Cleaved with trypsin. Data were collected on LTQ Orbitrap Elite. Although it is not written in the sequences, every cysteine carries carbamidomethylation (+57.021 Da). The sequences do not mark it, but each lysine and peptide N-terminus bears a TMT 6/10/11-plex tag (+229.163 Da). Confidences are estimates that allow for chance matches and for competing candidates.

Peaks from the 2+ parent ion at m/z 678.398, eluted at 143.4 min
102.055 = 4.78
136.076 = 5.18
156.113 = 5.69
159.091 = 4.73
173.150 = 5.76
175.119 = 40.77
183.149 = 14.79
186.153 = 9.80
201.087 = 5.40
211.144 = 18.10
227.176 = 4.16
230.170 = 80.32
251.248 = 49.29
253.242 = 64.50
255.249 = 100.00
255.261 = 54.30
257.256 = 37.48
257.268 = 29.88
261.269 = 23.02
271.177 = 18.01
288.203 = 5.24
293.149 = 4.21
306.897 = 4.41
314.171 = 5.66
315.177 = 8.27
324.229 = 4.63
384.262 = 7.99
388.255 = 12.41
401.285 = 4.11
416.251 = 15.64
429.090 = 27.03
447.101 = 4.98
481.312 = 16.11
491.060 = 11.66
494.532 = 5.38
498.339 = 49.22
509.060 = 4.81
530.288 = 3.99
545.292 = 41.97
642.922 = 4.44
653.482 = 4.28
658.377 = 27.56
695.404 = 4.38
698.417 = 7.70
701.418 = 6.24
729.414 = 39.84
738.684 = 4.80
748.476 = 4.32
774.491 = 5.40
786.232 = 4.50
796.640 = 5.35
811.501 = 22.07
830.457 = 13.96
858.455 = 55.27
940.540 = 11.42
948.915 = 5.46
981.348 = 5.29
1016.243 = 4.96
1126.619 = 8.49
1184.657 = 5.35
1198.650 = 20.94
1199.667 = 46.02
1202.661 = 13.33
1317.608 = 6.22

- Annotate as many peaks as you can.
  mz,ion
175.119,y1
288.203,y2
401.285,y3
498.339,y4
698.417,y6
811.501,y7
940.540,y8
416.251,b1
545.292,b2
658.377,b3
729.414,b4
858.455,b5
271.177,y2-NH3
384.262,y3-NH3
481.312,y4-NH3
388.255,a1
701.418,a4
830.457,a5
314.171,internal ELA
324.229,internal PLI
102.055,imm. E
159.091,imm. W
230.170,cleaved tag

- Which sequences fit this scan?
  WELAEPLIR
Posterior probability: 0.99

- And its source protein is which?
  Polypeptide N-acetylgalactosaminyltransferase (A0A3Q2DXK6), residues 484 to 492.

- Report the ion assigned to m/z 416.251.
  Peak at m/z 416.251, assigned b1: the first residue (W), charge 1+.